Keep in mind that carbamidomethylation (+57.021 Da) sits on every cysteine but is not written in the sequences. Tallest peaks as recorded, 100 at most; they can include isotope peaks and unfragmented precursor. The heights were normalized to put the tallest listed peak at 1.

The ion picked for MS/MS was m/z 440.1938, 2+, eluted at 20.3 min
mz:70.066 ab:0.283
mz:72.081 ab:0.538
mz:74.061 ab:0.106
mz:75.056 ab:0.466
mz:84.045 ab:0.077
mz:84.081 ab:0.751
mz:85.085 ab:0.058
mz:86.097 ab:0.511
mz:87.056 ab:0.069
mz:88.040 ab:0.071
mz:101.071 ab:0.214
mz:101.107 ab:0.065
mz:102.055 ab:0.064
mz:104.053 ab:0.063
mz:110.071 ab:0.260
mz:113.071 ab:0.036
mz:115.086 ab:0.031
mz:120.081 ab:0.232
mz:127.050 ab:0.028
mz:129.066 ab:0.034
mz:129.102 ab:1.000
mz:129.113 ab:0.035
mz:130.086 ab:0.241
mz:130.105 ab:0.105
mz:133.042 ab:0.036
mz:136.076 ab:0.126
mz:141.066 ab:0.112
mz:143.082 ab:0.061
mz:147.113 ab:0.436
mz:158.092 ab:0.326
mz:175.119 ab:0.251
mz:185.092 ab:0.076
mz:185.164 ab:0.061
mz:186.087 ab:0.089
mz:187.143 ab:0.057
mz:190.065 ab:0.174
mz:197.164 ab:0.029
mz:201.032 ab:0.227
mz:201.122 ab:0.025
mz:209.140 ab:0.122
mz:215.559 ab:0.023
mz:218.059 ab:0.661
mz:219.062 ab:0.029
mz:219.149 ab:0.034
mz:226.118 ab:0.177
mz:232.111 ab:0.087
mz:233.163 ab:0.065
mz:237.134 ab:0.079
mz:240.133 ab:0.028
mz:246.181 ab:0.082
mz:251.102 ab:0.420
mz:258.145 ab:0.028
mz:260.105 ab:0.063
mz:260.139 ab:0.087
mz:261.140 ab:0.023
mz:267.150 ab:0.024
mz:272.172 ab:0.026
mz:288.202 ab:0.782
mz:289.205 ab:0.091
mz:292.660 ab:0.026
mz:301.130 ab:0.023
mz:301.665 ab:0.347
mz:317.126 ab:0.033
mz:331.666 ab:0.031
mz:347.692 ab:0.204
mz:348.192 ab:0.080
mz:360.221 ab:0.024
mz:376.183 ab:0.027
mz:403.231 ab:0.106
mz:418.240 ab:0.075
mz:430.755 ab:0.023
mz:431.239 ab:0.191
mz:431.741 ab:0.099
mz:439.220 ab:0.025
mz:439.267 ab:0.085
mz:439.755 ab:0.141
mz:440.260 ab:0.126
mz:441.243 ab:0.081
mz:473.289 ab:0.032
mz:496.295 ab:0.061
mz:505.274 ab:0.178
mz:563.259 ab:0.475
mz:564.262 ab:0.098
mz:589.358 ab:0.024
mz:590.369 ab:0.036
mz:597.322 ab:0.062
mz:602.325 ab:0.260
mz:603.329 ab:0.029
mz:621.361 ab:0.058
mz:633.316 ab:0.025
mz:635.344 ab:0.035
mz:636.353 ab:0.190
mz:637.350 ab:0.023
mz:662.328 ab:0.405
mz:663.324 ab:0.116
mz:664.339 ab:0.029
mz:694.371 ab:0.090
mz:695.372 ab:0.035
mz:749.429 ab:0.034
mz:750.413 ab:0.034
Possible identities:
- GCVCDIR - 99%
Modifications: only the fixed ones
Molecular formula: C33H58N12O12S2
Calculated monoisotopic mass: 878.3739 Da
Matched intensity: 32%
Cleavages seen: 5 of 6
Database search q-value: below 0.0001
Measured neutral mass: 878.373 Da
Fragment matches: 175.119 = y1+; 288.202 = y2+; 403.231 = y3+; 563.259 = y4+; 662.328 = y5+; 331.666 = y5++; 218.059 = b2+; 317.126 = b3+; 158.092 = y1-NH3+; 190.065 = a2+; 72.081 = imm(V); 86.097 = imm(L/I); 88.040 = imm(D); 129.113 = imm(R); 133.042 = imm(C(cam)); 219.062 = b2+ isotope; 289.205 = y2+ isotope; 564.262 = y4+ isotope

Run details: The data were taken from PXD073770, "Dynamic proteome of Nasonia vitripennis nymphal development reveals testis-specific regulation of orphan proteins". The sample under study is from Nasonia vitripennis. The proteins were cleaved with trypsin. The spectra were recorded on Q Exactive HF.